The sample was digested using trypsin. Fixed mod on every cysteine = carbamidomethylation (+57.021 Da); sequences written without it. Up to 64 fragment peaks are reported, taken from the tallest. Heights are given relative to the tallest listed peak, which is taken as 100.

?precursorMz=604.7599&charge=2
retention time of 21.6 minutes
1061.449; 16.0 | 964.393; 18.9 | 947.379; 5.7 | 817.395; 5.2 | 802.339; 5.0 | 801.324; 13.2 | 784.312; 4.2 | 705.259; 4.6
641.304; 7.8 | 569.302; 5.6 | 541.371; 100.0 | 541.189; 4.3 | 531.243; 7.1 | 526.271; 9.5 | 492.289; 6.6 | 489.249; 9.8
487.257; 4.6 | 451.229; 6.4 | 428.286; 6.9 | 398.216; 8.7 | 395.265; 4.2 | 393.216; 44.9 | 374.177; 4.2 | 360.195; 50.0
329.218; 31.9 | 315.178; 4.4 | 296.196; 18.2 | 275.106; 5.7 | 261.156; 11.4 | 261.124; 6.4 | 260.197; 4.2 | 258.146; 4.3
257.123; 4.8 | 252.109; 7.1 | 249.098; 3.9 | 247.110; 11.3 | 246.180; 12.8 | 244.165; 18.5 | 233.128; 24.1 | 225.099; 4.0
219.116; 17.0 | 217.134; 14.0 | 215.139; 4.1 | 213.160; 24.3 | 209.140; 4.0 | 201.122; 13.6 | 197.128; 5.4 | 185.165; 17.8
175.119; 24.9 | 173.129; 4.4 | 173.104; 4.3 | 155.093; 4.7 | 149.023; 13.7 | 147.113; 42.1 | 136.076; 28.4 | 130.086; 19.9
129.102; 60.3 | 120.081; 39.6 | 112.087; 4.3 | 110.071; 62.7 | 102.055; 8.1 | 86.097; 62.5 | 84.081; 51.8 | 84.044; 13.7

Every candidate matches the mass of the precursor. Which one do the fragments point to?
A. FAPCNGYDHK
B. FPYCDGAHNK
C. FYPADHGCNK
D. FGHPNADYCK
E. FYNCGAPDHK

B, which is FPYCDGAHNK.

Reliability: 99%
Interpreted peaks:
84.08 → imm. K-NH3
110.07 → imm. H
120.08 → imm. F
129.10 → y_1-H2O+
130.09 → y_1-NH3+
136.08 → imm. Y
147.11 → y_1+
217.13 → a_2+
261.16 → y_2+
398.22 → y_3+
526.27 → y_5+
641.30 → y_6+
784.31 → y_7-NH3+
801.32 → y_7+
947.38 → y_8-NH3+
964.39 → y_8+
1061.45 → y_9+